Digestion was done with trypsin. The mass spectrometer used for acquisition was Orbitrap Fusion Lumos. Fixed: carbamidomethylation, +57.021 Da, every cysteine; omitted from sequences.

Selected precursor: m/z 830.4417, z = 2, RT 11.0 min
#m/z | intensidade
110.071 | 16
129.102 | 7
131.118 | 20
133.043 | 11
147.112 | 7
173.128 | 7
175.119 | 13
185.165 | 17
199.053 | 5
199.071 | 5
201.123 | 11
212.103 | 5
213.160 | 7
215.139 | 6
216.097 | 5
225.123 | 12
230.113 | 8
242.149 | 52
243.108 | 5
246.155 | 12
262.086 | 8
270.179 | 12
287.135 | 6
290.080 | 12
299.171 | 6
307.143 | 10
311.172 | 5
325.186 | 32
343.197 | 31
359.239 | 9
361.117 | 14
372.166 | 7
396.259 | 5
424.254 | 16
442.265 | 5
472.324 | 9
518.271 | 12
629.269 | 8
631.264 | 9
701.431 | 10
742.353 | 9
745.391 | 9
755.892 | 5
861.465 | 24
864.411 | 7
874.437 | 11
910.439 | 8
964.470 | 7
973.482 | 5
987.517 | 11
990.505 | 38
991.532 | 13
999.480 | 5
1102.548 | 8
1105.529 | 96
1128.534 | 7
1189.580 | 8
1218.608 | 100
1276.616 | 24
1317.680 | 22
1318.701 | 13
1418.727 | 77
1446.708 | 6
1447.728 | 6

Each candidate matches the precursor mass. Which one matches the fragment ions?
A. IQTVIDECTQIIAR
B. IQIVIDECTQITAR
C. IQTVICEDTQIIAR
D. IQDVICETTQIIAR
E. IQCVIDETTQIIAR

Answer: A
The matched b and y ions number 14 for A, 4 for B, 12 for C, 7 for D and 7 for E.

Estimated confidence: 99%
Fragment matches:
Imm-C(cam) 133.04
int. TV-28 173.13
y1 175.12
int. VI-28 185.17
int. TV 201.12
int. QT-18 212.10
int. VI 213.16
b2-17 225.12
int. QT 230.11
b2 242.15
y2 246.16
int. CT 262.09
int. EC 290.08
b3-18 325.19
b3 343.20
y3 359.24
b4-18 424.25
b4 442.27
y4 472.32
y6 701.43
y7 861.47
y8-17 973.48
y8 990.51
y9 1105.53
y10 1218.61
y11 1317.68
y12 1418.73